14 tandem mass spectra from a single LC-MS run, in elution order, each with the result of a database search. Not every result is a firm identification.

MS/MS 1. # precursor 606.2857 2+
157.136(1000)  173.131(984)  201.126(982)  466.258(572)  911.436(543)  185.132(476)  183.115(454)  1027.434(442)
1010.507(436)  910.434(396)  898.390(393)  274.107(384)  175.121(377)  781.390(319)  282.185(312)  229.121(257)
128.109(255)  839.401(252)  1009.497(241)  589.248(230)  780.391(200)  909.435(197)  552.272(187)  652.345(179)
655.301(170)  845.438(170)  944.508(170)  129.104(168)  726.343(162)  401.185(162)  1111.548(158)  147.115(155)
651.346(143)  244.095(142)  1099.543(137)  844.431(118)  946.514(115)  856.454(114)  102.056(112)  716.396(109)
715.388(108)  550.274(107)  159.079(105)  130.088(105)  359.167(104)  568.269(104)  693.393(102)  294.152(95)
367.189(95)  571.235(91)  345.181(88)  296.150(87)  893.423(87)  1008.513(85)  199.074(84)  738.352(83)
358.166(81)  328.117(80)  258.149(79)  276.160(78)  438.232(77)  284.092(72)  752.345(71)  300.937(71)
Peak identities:
- y1 +K, 147.12
- y2 +E, 276.16
- y4 +YE, 568.27
- y5 +S, 655.30
- y6 +A, 726.34
- y8 +GD, 898.39
- y9 +E, 1027.43
- b2 +AL, 185.13
- y1-H2O, 129.10
- y1-NH3, 130.09
- y2-H2O, 258.15
- a2, 157.14
- int(GDA), 244.10
- int(DAS), 274.11
- Imm-E, 102.06
ID: ALEGDASYEEK [fairly high]
Monoisotopic mass: 1210.5354 Da
Observed mass: 1210.557 Da
Probably mixed in: IGGEYNIPHGR (2+, m/z 606.82): y1 175.12, y4 466.26, y6 693.39, b8 844.43, y7 856.45, y10 1099.54

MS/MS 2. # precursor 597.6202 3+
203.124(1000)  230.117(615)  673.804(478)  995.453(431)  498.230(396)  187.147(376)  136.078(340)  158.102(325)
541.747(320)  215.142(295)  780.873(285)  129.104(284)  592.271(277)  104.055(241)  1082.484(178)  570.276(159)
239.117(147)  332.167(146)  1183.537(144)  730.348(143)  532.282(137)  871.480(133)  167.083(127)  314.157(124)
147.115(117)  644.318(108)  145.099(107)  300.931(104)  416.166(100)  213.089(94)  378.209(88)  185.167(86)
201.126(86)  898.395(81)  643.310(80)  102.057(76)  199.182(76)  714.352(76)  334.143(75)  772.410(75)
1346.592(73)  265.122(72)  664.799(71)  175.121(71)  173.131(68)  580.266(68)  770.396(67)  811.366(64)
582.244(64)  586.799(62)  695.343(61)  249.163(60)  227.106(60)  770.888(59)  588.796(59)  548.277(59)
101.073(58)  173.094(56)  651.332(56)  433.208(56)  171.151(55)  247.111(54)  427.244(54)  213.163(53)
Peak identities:
- y1 +K, 147.12
- y5, 651.33
- y6 +C(+57.02), 811.37
- y7 +S, 898.40
- y8 +P, 995.45
- y8++, 498.23
- y9 +S, 1082.48
- y9++, 541.75
- y10 +T, 1183.54
- y10++, 592.27
- y11 +Y, 1346.59
- y11++, 673.80
- y12++ +L, 730.35
- y13++ +T, 780.87
- b3 +MVT, 332.17
- y1-H2O, 129.10
- y11-H2O++, 664.80
- b3-H2O, 314.16
- b4-H2O, 427.24
- a2, 203.12
- int(VT-CO), 173.13
- int(TL-CO), 187.15
- int(VT), 201.13
- int(TL), 215.14
- int(YT-H2O), 247.11
- int(YT), 265.12
- int(TLY), 378.21
- Imm-M, 104.06
- Imm-Y, 136.08
ID: MVTLYTSPSC(+57.02)TSC(+57.02)RK [high]
Monoisotopic mass: 1789.8161 Da
Observed mass: 1789.839 Da

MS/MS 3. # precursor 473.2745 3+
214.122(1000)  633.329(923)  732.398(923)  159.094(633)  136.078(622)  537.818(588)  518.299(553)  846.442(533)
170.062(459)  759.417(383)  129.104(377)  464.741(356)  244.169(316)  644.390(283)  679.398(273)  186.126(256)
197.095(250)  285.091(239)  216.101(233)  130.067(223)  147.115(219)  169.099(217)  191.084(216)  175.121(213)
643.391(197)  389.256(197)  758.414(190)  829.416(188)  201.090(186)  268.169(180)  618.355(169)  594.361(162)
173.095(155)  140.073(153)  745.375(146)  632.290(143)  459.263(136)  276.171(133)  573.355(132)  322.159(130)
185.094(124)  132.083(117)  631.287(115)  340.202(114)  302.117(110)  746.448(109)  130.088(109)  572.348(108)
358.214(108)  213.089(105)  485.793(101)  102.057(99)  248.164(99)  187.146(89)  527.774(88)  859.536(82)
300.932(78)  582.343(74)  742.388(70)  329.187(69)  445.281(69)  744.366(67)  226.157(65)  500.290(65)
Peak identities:
- y1 +K, 147.12
- y2 +T, 248.16
- y6, 618.36
- y7 +K, 746.45
- y8 +L, 859.54
- y10++ +SQ, 537.82
- y11++ +I, 594.36
- y1-H2O, 129.10
- y1-NH3, 130.09
- y9-NH3++, 485.79
- b2-H2O, 213.09
- a1, 102.06
ID: ETISQLKAEGLTK [fairly high]
Monoisotopic mass: 1416.7824 Da
Observed mass: 1416.802 Da
Probably mixed in: VNVDELTR (2+, m/z 473.26): y1 175.12, b2 214.12, y2 276.17, y3 389.26, y4 518.30, y5 633.33, y6 732.40, y7 846.44

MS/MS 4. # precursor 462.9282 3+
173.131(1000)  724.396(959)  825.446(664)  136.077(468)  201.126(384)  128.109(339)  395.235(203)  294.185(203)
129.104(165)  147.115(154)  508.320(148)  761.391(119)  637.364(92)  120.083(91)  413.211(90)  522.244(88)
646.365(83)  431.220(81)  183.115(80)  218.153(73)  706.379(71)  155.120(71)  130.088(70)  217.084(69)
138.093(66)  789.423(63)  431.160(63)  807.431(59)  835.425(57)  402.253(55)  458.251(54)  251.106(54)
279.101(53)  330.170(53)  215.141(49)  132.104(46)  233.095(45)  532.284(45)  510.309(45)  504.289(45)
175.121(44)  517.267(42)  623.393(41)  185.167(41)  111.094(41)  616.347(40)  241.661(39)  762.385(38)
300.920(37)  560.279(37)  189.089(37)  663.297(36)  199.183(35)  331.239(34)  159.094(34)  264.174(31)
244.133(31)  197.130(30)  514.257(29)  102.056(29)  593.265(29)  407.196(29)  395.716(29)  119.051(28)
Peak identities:
- y1 +K, 147.12
- y4 +PMM(+15.99), 522.24
- b5, 510.31
- b6 +I, 623.39
- y1-H2O, 129.10
- y1-NH3, 130.09
- b2-NH3, 183.12
- Imm-E, 102.06
ID: KANPVILEPMM(+15.99)K [low]; KANPVILEPM(+15.99)MK [low]
Observed mass: 1385.763 Da

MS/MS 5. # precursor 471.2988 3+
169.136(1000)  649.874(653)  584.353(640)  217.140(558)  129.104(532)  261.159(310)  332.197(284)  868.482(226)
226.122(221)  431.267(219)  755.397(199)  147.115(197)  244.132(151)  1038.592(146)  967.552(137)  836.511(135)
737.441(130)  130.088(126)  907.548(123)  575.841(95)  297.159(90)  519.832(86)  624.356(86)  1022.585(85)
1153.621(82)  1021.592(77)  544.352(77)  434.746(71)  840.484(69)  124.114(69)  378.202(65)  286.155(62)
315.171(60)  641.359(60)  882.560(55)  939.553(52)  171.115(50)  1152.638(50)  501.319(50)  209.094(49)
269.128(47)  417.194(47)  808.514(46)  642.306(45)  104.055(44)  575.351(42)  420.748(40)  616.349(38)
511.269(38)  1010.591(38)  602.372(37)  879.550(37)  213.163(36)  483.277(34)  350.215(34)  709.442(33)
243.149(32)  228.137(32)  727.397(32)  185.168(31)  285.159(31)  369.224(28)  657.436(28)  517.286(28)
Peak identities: none
ID: no reliable match
Observed mass: 1410.875 Da

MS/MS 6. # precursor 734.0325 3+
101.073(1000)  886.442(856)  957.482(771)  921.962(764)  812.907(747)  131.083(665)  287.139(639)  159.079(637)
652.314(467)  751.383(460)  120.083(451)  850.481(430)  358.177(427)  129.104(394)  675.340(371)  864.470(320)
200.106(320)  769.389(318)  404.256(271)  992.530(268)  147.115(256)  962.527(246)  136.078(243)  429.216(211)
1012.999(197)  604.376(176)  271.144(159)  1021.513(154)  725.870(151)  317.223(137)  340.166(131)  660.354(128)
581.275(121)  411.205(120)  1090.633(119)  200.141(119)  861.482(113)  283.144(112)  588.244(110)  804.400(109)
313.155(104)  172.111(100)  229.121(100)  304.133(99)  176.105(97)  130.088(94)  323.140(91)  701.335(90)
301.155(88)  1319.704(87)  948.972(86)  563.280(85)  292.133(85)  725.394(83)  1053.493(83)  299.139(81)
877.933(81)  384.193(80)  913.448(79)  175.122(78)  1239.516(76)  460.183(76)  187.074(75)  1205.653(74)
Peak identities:
- y1 +K, 147.12
- y3 +GI, 317.22
- y4 +S, 404.26
- y6 +SI, 604.38
- y8 +QE, 861.48
- y9 +T, 962.53
- y10 +K, 1090.63
- y11 +D, 1205.65
- y12 +N, 1319.70
- y12++, 660.35
- y13++ +M, 725.87
- y14++ +S, 769.39
- y15++ +S, 812.91
- y16++ +F, 886.44
- y17++ +A, 921.96
- y18++ +A, 957.48
- y19++ +Q, 1021.51
- b2 +SA, 159.08
- b3 +Q, 287.14
- b4 +A, 358.18
- b5 +A, 429.22
- y1-H2O, 129.10
- y1-NH3, 130.09
- y15-NH3++, 804.40
- y16-NH3++, 877.93
- y17-NH3++, 913.45
- y18-NH3++, 948.97
- y19-NH3++, 1013.00
- b4-H2O, 340.17
- b5-H2O, 411.21
- a2, 131.08
- int(AQ-CO), 172.11
- int(AQ), 200.11
- int(AQA), 271.14
- Imm-Q, 101.07
- Imm-F, 120.08
ID: SAQAAFSSMNDKTQESISGIK [high]
Monoisotopic mass: 2199.0478 Da
Observed mass: 2199.076 Da

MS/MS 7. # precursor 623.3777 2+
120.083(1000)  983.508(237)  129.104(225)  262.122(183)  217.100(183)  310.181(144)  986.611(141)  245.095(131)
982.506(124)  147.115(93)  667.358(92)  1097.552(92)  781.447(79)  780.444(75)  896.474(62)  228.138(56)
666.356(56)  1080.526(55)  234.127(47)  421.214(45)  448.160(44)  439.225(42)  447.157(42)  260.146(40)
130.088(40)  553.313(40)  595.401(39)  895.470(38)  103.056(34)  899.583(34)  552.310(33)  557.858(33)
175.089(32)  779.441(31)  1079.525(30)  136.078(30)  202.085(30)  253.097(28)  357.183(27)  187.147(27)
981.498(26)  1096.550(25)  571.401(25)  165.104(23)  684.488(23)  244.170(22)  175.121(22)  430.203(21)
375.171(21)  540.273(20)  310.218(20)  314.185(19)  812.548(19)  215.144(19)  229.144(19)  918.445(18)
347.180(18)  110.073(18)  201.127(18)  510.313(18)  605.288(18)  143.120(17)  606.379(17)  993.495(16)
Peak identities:
- y1 +R, 175.12
- y5, 571.40
- y6 +L, 684.49
- y7 +Q, 812.55
- y8 +S, 899.58
- y9 +S, 986.61
- y10++ +K, 557.86
- b2 +MK, 260.15
- b3 +S, 347.18
ID: MKSSQLVAIIR [fairly high]
Monoisotopic mass: 1244.7275 Da
Observed mass: 1244.741 Da
Probably mixed in: FNSDINLEYK (2+, m/z 621.81): y1 147.12, b2 262.12, y2 310.18, y3 439.23, y4 552.31, y5 666.36, y6 779.44, y8 981.50

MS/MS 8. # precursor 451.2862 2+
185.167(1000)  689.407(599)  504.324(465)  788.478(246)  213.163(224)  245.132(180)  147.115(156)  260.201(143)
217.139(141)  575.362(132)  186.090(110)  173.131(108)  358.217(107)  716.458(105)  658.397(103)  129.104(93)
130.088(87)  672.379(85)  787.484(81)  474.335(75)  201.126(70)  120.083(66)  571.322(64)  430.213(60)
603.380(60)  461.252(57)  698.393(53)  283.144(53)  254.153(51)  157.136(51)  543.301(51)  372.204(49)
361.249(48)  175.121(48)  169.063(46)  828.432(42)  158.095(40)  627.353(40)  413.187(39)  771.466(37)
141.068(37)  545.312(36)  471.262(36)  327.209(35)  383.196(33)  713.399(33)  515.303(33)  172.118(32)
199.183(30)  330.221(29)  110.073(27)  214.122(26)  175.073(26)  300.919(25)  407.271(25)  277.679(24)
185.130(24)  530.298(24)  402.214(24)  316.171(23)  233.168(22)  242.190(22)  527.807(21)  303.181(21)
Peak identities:
- y1 +K, 147.12
- y2 +I, 260.20
- y3 +F, 407.27
- y4 +P, 504.32
- y5 +A, 575.36
- y6 +N, 689.41
- y7 +V, 788.48
- b2 +IV, 213.16
- b3 +N, 327.21
- y1-H2O, 129.10
- y1-NH3, 130.09
- y2-H2O, 242.19
- y6-NH3, 672.38
- a2, 185.17
- int(NA-CO), 158.10
- int(NA), 186.09
- int(VN), 214.12
- int(PF), 245.13
- int(NAP), 283.14
- int(APF), 316.17
- int(PFI), 358.22
- int(NAPF), 430.21
- Imm-F, 120.08
ID: IVNAPFIK [high]
Monoisotopic mass: 900.5433 Da
Observed mass: 900.558 Da

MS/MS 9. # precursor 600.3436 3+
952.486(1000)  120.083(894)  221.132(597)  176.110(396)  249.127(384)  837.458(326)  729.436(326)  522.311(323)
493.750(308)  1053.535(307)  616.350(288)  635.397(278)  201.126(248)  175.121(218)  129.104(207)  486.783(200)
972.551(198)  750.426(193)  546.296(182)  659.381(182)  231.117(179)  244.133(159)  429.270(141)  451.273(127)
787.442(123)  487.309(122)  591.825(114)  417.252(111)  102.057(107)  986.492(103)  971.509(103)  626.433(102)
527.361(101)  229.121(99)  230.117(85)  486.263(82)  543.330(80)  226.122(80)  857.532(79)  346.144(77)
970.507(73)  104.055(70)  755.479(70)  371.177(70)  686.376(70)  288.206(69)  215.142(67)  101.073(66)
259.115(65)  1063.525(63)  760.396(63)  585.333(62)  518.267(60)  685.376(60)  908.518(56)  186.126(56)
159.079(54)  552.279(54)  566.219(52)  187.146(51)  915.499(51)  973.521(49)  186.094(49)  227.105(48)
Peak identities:
- y1 +R, 175.12
- y3 +LE, 417.25
- y4 +E, 546.30
- y5 +L, 659.38
- y6 +Q, 787.44
- y7 +Q, 915.50
- b5, 527.36
- b6 +V, 626.43
- b7 +E, 755.48
- Imm-Q, 101.07
- Imm-E, 102.06
ID: KATLLVEEQQLELER [fairly high]
Monoisotopic mass: 1797.9836 Da
Observed mass: 1798.009 Da

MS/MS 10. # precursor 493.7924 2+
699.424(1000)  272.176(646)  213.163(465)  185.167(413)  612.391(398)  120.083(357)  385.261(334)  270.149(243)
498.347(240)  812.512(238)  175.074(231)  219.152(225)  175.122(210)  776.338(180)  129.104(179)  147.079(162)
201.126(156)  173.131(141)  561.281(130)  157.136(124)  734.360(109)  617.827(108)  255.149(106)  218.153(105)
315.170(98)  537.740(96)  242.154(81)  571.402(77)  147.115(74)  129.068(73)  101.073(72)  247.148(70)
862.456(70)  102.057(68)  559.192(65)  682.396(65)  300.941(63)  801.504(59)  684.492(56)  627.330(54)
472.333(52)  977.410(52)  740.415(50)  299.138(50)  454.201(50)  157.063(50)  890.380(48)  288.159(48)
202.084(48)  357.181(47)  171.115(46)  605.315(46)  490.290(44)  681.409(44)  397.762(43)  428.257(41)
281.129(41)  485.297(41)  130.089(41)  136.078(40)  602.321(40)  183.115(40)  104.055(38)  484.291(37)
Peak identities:
- y1 +R, 175.12
- y2 +P, 272.18
- y3 +I, 385.26
- y4 +L, 498.35
- y5 +N, 612.39
- y6 +S, 699.42
- y7 +L, 812.51
- b2 +SS, 175.07
- b3 +L, 288.16
- b6 +SNL, 602.32
- y2-NH3, 255.15
- y6-H2O, 681.41
- y6-NH3, 682.40
- b2-H2O, 157.06
- b3-H2O, 270.15
- b4-H2O, 357.18
- a2, 147.08
- int(SL-CO), 173.13
- int(SL-H2O), 183.12
- int(SL), 201.13
- int(SN), 202.08
- int(LSN), 315.17
- int(LSNL), 428.26
ID: SSLSNLIPR [high]
Monoisotopic mass: 985.5556 Da
Observed mass: 985.570 Da
Probably mixed in: FVIGAMKEDAMLR (3+, m/z 494.27): b2 247.15, y4 490.29, y5 605.32, y6 734.36, y7 862.46

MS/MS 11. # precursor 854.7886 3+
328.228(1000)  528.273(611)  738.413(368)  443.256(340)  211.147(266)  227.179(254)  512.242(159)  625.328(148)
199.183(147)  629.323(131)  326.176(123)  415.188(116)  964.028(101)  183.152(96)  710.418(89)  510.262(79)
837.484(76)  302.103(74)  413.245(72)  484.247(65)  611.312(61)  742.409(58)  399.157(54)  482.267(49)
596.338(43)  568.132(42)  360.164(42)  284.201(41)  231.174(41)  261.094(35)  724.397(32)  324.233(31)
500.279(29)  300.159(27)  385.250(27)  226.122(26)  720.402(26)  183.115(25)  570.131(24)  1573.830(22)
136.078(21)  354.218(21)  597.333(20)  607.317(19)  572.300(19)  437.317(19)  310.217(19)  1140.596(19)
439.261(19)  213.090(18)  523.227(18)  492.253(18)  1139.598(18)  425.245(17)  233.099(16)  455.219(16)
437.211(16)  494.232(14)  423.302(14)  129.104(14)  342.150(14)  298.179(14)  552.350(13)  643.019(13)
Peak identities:
- y13, 1573.83
- y16++ +PQK, 964.03
- b2 +EM, 261.09
- b3 +V, 360.16
- b4 +Y, 523.23
- b10++, 625.33
- b3-H2O, 342.15
- a2, 233.10
- Imm-Y, 136.08
ID: EMVYIPQKPYLFHDTLANNIR [fairly high]
Monoisotopic mass: 2561.3101 Da
Observed mass: 2561.344 Da

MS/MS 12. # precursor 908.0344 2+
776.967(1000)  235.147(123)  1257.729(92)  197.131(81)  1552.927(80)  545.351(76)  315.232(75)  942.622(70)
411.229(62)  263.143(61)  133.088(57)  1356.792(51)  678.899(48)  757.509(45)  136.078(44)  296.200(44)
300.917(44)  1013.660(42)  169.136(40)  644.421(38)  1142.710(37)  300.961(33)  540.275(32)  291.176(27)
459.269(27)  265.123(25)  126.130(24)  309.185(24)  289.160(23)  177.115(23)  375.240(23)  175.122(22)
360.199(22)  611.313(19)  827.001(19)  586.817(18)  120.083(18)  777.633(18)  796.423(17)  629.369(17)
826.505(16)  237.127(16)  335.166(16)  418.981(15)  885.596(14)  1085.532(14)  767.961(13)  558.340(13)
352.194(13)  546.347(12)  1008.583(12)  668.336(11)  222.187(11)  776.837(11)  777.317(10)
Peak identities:
- y1 +R, 175.12
- y3 +VT, 375.24
- y5 +GI, 545.35
- y6 +V, 644.42
- y7 +L, 757.51
- y8 +K, 885.60
- y9 +G, 942.62
- y10 +A, 1013.66
- y11 +E, 1142.71
- y12 +D, 1257.73
- y12++, 629.37
- y13 +V, 1356.79
- y13++, 678.90
- y15 +PV, 1552.93
- y15++, 776.97
- y16++ +V, 826.51
- b2 +YV, 263.14
- b3 +P, 360.20
- b4 +V, 459.27
- b5 +V, 558.34
- y15-H2O++, 767.96
- a2, 235.15
- int(VP-CO), 169.14
- int(VP), 197.13
- int(VPV), 296.20
- int(PVVD), 411.23
- int(PVVDE), 540.28
- int(PVVDEA), 611.31
- Imm-Y, 136.08
- y16++ isotope, 827.00
ID: YVPVVDEAGKLVGIVTR [high]
Monoisotopic mass: 1814.0302 Da
Observed mass: 1814.054 Da

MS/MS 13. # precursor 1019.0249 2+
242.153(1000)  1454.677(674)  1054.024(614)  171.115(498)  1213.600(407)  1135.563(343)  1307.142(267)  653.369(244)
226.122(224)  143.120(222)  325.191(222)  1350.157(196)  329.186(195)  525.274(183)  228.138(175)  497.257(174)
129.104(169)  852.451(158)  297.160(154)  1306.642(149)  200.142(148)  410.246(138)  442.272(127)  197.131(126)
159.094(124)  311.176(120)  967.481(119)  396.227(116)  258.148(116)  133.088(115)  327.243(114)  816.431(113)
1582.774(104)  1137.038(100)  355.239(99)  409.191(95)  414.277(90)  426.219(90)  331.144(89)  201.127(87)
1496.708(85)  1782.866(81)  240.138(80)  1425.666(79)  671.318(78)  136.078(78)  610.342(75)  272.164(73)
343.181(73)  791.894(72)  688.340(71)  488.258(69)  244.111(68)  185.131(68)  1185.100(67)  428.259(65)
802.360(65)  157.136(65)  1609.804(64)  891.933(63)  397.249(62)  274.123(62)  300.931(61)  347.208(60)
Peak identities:
- y6, 671.32
- y7 +M, 802.36
- y12, 1425.67
- y13 +A, 1496.71
- y14 +L, 1609.80
- b2 +NI, 228.14
- b4 +SI, 428.26
- y1-H2O, 129.10
- y2-H2O, 258.15
- b3-H2O, 297.16
- b4-H2O, 410.25
- a2, 200.14
- Imm-Y, 136.08
ID: NISILADYFVVMHGNSEK [fairly high]
Monoisotopic mass: 2036.0037 Da
Observed mass: 2036.035 Da

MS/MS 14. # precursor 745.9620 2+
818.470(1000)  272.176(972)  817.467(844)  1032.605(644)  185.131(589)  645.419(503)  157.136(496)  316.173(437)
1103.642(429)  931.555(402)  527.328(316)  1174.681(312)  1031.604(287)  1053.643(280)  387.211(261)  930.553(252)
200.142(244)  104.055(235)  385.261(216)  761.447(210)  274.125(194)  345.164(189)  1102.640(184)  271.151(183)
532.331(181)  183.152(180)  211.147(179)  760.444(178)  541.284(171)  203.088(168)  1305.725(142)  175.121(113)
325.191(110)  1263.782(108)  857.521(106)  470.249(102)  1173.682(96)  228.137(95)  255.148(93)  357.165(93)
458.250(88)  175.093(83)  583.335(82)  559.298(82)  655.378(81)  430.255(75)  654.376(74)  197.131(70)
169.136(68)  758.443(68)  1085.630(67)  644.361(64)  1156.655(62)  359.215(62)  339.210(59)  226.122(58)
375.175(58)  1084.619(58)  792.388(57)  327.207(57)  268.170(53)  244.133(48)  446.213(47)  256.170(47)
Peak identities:
- y7, 758.44
- y8 +V, 857.52
- y10 +PV, 1053.64
- y10++, 527.33
- y12 +PL, 1263.78
- b2 +NL, 228.14
- b3 +P, 325.19
- a2, 200.14
ID: NLPLPVVLDNVVAK [fairly high]
Monoisotopic mass: 1489.8868 Da
Observed mass: 1489.909 Da

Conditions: Conditions of this sample: material: bacterial cells; medium: meat simulation medium; time: exponential growth phase. The digesting enzyme was trypsin. Acquired on Q Exactive HF-X with HCD.